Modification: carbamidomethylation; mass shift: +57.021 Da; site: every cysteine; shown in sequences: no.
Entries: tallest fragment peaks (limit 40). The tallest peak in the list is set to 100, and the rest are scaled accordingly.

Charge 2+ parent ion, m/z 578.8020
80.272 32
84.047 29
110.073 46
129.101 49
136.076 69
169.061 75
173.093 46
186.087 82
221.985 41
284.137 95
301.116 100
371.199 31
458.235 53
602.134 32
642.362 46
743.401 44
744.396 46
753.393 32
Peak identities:
371.199: y3
458.235: y4
642.362: y6
743.401: y7
186.087: b2
301.116: b3
129.101: y1-H2O
169.061: b2-NH3
173.093: int. TA
110.073: imm(H)
Sequence: GQDLTALSSHK (confident)
Mods: none | Elemental formula: C48H81N15O18 | Precursor error: +0.9 ppm | Explained intensity: 60% | Bonds covered: 6 of 10 | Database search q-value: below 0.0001 | Species: Streptococcus pneumoniae | Order not fixed by the main ion series: G1-Q2, A6-L7, S9-K11

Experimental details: The study covers Streptococcus pneumoniae TIGR4 and Streptococcus pneumoniae D39. Experimental condition: strain: D39; genotype: wild type; material: cell lysate; extract: size-exclusion fractions 4-5, >10 kDa, SDS-PAGE band. The peptides come from proteins digested with trypsin. Instrument | Q Exactive HF.